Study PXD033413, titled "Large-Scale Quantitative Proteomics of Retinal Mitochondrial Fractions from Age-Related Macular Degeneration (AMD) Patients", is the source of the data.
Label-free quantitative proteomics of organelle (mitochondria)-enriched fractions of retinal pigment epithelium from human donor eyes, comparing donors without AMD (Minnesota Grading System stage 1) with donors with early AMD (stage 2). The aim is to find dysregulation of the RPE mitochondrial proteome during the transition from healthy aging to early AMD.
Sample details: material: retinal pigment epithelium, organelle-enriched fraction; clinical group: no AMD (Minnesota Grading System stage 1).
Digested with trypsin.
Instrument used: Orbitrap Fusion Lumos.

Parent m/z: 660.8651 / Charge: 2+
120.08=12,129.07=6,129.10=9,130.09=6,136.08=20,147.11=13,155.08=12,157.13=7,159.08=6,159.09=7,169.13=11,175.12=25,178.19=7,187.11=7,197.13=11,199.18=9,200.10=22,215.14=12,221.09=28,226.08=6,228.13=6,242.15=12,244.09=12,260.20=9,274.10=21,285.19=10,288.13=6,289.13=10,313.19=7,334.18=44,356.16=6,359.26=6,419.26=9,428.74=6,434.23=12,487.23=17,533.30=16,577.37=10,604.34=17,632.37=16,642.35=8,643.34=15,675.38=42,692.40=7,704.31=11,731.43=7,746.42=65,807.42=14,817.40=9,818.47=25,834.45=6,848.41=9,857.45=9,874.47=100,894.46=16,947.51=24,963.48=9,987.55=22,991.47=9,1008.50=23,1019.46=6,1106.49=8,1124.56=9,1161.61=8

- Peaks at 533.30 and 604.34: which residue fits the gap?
  The interval measures 71.04 and matches alanine (A), residue mass 71.04.

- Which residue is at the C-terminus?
  Arginine (R).

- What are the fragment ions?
  175.12 y1 +R; 434.23 y4 +ATS; 533.30 y5 +V; 604.34 y6 +A; 675.38 y7 +A; 746.42 y8 +A; 874.47 y9 +Q; 987.55 y10 +I; 221.09 b2 +YG; 334.18 b3 +L; 857.45 y9-NH3; 428.74 y9-H2O^2; 200.10 QA internal; 242.15 IQ internal; 313.19 IQA internal; 136.08 Imm-Y

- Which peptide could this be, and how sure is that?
  YGLIQAAAVATSR (near certain)

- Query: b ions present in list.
  b2 and b3.

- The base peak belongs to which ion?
  The signal at m/z 874.47 is annotated y9: the last 9 residues (QAAAVATSR), charge 1+.

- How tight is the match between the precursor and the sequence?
  The calculated value is m/z 660.8672, and the resulting error is -3.1 ppm.

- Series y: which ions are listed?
  y1, y4, y5, y6, y7, y8, y9 and y10.